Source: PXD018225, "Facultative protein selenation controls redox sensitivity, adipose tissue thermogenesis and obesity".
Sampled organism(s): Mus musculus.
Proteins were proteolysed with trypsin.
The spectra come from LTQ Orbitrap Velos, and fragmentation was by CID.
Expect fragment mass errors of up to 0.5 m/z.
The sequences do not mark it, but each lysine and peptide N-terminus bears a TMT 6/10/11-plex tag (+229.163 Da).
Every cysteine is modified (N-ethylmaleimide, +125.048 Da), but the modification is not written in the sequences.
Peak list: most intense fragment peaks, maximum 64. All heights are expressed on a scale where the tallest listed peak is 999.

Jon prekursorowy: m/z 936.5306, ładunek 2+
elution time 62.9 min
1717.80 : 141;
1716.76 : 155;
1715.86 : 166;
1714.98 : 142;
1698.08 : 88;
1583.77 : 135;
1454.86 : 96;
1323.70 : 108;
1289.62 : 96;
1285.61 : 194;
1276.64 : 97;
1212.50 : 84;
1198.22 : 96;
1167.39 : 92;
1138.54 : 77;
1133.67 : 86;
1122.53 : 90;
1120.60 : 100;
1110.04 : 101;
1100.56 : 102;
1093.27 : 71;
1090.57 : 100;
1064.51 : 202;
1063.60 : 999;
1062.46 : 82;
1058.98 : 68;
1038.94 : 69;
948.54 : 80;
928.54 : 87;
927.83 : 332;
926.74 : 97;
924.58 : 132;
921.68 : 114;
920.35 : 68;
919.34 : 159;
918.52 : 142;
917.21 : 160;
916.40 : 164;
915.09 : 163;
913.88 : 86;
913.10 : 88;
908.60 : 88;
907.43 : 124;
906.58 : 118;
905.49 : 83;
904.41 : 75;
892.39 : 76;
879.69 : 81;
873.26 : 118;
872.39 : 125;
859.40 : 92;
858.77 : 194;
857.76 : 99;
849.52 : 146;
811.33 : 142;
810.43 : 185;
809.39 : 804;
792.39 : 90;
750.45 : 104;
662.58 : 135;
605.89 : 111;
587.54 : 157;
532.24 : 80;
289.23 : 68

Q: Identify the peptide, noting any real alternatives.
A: KYVVDFLMENR [very strong]

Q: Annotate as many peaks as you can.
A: y2 +NR = 289.23 | y6 = 809.39 | y7 +D = 924.58 | y9 +VV = 1122.53 | y10 +Y = 1285.61 | b1 +K = 587.54 | b2 +Y = 750.45 | b3 +V = 849.52 | b4 +V = 948.54 | b5 +D = 1063.60 | b6++ +F = 605.89 | b7 +L = 1323.70 | b8 +M = 1454.86 | b9 +E = 1583.77 | b10 +N = 1698.08 | y7-NH3 = 907.43 | y4-NH3 or b5++ = 532.24 | b7++ or y5 = 662.58 | y6-NH3 or b9++ = 792.39 | prec-H2O++ = 927.83 | y6 isotope = 810.43 | y7-NH3 isotope = 908.60 | b5 isotope = 1064.51

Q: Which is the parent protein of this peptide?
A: Translation initiation factor eIF2B subunit gamma (Eif2b3, B1AUN2), residues 209 to 219.